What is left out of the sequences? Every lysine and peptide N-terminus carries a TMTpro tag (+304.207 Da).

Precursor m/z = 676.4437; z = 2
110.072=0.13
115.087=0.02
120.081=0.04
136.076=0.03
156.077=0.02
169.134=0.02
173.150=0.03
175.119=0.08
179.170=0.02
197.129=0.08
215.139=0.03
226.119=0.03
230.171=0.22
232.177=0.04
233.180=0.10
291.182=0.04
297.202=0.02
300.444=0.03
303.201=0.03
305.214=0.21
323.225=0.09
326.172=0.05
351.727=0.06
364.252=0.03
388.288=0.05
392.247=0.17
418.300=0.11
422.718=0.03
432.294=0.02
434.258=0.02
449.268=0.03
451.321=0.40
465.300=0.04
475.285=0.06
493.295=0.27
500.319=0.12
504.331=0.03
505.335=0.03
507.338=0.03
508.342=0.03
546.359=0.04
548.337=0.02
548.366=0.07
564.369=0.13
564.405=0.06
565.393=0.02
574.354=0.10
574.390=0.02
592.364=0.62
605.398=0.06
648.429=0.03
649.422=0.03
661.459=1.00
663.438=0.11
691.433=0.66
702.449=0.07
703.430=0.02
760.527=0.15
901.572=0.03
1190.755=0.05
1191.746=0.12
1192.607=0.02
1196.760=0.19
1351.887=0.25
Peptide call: STVVPLK, probability 99%
Molecular formula: C50[13C]14H112N10[15N]4O16 | Monoisotopic mass: 1350.8732 Da | Error: -0.2 ppm | Share of listed intensity explained: 65% | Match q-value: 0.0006 | From protein: Beta-2-glycoprotein 1 (APOH, P02749) | Residues: 32-38 | Taxon: Homo sapiens | Observed mass: 1350.873 Da | Specificity: one end was not made by the enzyme
Labelled peaks: 169.134 internal VP-CO; 197.129 internal VP; 305.214 cleaved tag; 364.252 a1; 392.247 b1; 451.321 y1; 465.300 a2; 475.285 b2-H2O; 493.295 b2; 564.369 a3; 564.405 y2; 574.354 b3-H2O; 592.364 b3; 661.459 y3; 663.438 a4; 691.433 b4; 760.527 y4; 901.572 b6; 1351.887 prec

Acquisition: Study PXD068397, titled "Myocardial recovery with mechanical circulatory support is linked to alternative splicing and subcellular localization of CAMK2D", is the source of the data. The sample material stems from Homo sapiens. Cleaved with trypsin. The instrument used was Q Exactive HF-X. Multiply charged fragments may be listed at their singly charged m/z, since the data were charge-deconvoluted.